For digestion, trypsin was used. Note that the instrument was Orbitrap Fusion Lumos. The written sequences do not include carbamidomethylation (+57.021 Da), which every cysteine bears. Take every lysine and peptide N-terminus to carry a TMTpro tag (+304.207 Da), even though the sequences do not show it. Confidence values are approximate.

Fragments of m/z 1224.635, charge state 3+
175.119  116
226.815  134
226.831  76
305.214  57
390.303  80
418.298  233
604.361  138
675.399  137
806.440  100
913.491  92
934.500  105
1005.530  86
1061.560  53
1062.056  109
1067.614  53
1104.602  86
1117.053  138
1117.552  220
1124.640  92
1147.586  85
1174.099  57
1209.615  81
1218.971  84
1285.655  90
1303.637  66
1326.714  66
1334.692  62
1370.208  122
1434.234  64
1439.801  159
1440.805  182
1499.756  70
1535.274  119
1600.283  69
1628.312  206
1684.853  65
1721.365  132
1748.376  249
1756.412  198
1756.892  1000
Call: LGEAMQAVQFGNPAERNDIAMGPLINAAALER
P(correct): 0.90
Modified residues: only the fixed ones
Molecular formula: C152[13C]7H260N44[15N]2O49S2
Share of listed intensity explained: 48%
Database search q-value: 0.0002
Observed mass: 3670.883 Da
Order not fixed by the main ion series: G2-E3, Q9-N12, P13-D18, A20-M21, P23-A29
Peak identities: 175.119 (y1), 1067.614 (y10), 1124.640 (y11), 1326.714 (y13), 1439.801 (y14), 1061.560 (y20++), 418.298 (b1), 604.361 (b3), 675.399 (b4), 806.440 (b5), 934.500 (b6), 1005.530 (b7), 1104.602 (b8), 1117.053 (b18++), 1628.312 (b29++), 1684.853 (b30++), 390.303 (a1), 1218.971 (parent-NH3+++), 305.214 (whole tag), 1062.056 (y20++ isotope), 1117.552 (b18++ isotope), 1440.805 (y14 isotope)